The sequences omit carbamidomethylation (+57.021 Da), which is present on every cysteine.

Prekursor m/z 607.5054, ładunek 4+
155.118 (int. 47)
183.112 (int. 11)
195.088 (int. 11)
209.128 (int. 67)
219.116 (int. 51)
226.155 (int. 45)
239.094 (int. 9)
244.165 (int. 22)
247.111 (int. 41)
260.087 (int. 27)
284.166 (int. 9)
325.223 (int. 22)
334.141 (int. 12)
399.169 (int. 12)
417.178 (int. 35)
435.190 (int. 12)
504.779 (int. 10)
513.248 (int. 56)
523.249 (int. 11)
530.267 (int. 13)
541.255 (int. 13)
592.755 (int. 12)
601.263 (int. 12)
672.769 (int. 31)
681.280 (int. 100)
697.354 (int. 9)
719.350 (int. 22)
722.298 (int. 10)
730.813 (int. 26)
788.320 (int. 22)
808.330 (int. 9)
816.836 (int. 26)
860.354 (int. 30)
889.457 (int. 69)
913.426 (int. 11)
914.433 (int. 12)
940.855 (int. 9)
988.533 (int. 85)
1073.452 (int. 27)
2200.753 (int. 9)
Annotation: 541.255 y4, 697.354 y5, 913.426 y7, 1073.452 y8, 601.263 y9++, 681.280 y10++, 730.813 y11++, 788.320 y12++, 816.836 y13++, 860.354 y14++, 247.111 b2, 334.141 b3, 435.190 b4, 592.755 y9-NH3++, 672.769 y10-NH3++, 722.298 y11-NH3++, 808.330 y13-NH3++, 183.112 b2-CH4SO, 417.178 b4-H2O, 530.267 b5-H2O, 219.116 a2, 260.087 int. SGD, 914.433 y7 M+1
Peptide call: M(ox)VSTLCSGDVCQCSERPCHK
Reliability: near certain
Molecular formula: C93H155N31O35S5
Calculated monoisotopic mass: 2425.9905 Da
Matched intensity: 52%
Backbone bonds with an ion: 13 of 19
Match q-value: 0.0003
From protein: Complement C4 (LOC106573398, A0ABM3EVL7)
Organism: Salmo salar
Order not fixed by the main ion series: M1-V2, L5-C6, S14-E15, P17-K20

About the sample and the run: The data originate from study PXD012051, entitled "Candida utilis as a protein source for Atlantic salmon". Species: Salmo salar. Recorded for this sample: material: blood plasma. Digestion enzyme: trypsin. The peptides were measured on Q Exactive.